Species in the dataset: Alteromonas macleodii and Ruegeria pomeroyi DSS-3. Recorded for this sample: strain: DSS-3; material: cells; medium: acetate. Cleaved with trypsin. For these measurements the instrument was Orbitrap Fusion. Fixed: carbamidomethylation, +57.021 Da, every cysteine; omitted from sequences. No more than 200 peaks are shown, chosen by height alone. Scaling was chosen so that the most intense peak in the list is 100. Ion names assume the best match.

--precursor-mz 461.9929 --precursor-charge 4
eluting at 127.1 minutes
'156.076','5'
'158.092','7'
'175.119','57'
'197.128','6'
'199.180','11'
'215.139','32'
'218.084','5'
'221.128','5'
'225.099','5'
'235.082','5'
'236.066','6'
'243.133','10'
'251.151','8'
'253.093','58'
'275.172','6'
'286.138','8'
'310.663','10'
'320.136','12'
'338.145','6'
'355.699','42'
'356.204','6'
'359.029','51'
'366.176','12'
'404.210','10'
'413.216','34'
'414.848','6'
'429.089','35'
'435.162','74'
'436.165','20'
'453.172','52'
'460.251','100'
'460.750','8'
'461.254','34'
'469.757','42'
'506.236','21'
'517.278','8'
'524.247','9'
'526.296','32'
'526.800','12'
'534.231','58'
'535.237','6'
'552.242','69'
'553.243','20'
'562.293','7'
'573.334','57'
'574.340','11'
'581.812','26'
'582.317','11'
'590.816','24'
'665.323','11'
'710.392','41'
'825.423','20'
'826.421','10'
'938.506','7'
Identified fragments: y1 at 175.119, y4 at 460.251, y5 at 573.334, y6 at 710.392, y6^2 at 355.699, y7 at 825.423, y7^2 at 413.216, y8 at 938.506, y8^2 at 469.757, y9^2 at 526.296, y10^2 at 590.816, b3 at 338.145, b4 at 453.172, b5 at 552.242, b6 at 665.323, y1-NH3 at 158.092, y7-H2O^2 at 404.210, y10-H2O^2 at 581.812, b3-H2O at 320.136, b4-H2O at 435.162, b4-H2O^2 at 218.084, b5-H2O at 534.231, a5 at 524.247, int IE-CO at 215.139, int HD-CO at 225.099, int IE at 243.133, int HL at 251.151, int HD at 253.093, int GLD at 286.138, int LDH at 366.176, y6^2+i at 356.204, b4-H2O+i at 436.165, y4+i at 461.254, y9^2+i at 526.800, b5-H2O+i at 535.237, b5+i at 553.243, y5+i at 574.340, y10-H2O^2+i at 582.317, y7+i at 826.421
Top candidate: EAHDVIELLDHLGLDR
Est. probability: 0.99
Competing matches: -
Elemental formula: C80H129N23O27; Error: -0.2 ppm; Intensity explained: 85%; Cleavages seen: 11 of 15; Protein match: Hydrolase, alpha/beta fold family (SPOA0436, Q5LKE5); Species: Ruegeria pomeroyi; Observed mass: 1843.942 Da